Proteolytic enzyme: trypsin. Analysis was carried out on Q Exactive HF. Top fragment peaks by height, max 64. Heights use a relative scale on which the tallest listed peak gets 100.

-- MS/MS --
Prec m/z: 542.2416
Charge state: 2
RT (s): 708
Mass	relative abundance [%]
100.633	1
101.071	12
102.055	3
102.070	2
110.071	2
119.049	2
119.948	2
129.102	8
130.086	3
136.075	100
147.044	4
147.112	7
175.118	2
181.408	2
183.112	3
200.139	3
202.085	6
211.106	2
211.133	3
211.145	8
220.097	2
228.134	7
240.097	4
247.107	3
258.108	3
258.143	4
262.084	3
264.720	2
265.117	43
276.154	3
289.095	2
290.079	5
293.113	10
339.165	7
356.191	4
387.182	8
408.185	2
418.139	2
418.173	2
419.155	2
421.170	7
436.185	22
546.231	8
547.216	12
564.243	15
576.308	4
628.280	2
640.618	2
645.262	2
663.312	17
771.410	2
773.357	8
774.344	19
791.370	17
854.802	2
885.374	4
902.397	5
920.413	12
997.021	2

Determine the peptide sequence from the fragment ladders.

Precursor m/z = 542.2416, charge = 2+, neutral mass = 1082.469 Da.

y fragments, read from the C-terminus, starting with one water and one proton (19.018):
y1 147.112: +128.094 = K
y2 276.154: +129.042 = E
y3 436.185: +160.031 = C(+57.02)
y4 564.243: +128.058 = Q
y5 663.312: +99.069 = V
y6 791.370: +128.058 = Q
y7 920.413: +129.043 = E
From: last y ion; to: whole peptide (MH+); difference: 163.06 = Y

From a start of one proton (1.007), the b ions read from the N-terminal end:
b2 293.113: +292.106 = a gap that could be E + Y
b3 421.170: +128.057 = Q

The match is YEQVQC[Carbamidomethyl]EK (calculated mass 1082.470 Da).

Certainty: very strong, 99%
Ion assignments: 147.11 = y1, 276.15 = y2, 436.19 = y3, 564.24 = y4, 663.31 = y5, 791.37 = y6, 920.41 = y7, 293.11 = b2, 421.17 = b3, 129.10 = y1-18, 130.09 = y1-17, 258.14 = y2-18, 418.17 = y3-18, 419.16 = y3-17, 546.23 = y4-18, 547.22 = y4-17, 773.36 = y6-18, 774.34 = y6-17, 387.18 = y6-18^2, 902.40 = y7-18, 265.12 = a2, 200.14 = QV-28 internal, 228.13 = QV internal, 240.10 = EQ-18 internal, 258.11 = EQ internal, 262.08 = C[Carbamidomethyl]E-28 internal, 289.10 = QC[Carbamidomethyl] internal, 290.08 = C[Carbamidomethyl]E internal, 356.19 = QVQ internal, 418.14 = QC[Carbamidomethyl]E internal, 101.07 = immonium Q, 102.06 = immonium E, 136.08 = immonium Y